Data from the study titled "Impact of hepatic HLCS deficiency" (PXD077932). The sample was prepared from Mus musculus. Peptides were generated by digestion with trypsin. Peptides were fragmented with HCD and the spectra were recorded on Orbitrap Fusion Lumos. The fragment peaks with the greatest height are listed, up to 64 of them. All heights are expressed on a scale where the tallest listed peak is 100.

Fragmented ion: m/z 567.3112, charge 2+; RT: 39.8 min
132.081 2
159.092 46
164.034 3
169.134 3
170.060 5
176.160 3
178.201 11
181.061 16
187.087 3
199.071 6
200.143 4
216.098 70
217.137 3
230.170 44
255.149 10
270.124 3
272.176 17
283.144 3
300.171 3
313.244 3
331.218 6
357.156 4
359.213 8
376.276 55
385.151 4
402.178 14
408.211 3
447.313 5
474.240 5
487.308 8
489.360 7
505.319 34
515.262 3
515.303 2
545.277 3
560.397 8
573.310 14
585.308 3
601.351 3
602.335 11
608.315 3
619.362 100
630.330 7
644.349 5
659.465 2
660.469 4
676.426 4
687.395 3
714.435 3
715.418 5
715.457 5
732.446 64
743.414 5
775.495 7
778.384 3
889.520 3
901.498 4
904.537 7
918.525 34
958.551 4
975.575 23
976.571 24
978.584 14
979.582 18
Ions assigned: 159.092: W immonium | 199.071: b2-NH3 | 216.098: b2 | 230.170: tag ion | 272.176: int WL-CO | 300.171: int WL | 376.276: y1 | 385.151: b3-NH3 | 402.178: b3 | 487.308: y2-H2O | 505.319: y2 | 515.262: b4 | 601.351: y3-H2O | 602.335: y3-NH3 | 619.362: y3 | 714.435: y4-H2O | 715.418: y4-NH3 | 732.446: y4 | 901.498: y5-NH3 | 918.525: y5
Best match: SQWLNEK[TMT6plex]
Match confidence: 99%
Theoretical neutral mass: 1132.6080 Da
Precursor error: -0.1 ppm
Explained intensity: 65%
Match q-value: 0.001
Measured neutral mass: 1132.608 Da
Order not fixed by the main ion series: S1-Q2